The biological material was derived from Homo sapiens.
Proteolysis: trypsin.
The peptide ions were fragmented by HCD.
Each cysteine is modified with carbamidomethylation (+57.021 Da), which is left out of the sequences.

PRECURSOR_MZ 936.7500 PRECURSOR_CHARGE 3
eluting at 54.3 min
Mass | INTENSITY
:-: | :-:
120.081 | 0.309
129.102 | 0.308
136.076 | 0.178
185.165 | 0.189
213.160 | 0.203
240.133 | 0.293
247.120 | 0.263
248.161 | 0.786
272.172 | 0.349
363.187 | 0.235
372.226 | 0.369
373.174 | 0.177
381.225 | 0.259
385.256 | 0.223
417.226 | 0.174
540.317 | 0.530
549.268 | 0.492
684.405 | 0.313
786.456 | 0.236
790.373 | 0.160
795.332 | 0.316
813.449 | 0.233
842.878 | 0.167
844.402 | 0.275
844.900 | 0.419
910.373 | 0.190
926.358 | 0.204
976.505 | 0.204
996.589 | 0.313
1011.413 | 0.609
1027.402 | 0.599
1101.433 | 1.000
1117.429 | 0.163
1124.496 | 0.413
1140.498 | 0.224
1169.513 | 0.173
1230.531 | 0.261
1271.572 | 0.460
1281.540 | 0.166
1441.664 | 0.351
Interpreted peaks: y2 at 248.161; y3 at 363.187; y4 at 549.268; y6 at 795.332; y7 at 910.373; y8 at 1011.413; y9 at 1124.496; y10 at 1271.572; y12 at 1441.664; b4 at 373.174; b10 at 1117.429; b11 at 1230.531; b15++ at 842.878; y1-H2O at 129.102; b3-H2O at 240.133; Imm-F at 120.081
Top candidate: ASVDVDM[+15.9949]HMDLHGLFITDMDWDTK (confidence 55%) / ASVDVDMHM[+15.9949]DLHGLFITDMDWDTK (confidence 45%)
The site of the modification is ambiguous.
Protein match: Beta,beta-carotene 15,15'-dioxygenase (BCO1, Q9HAY6)
Protein positions: 503-526
Measured neutral mass: 2807.228 Da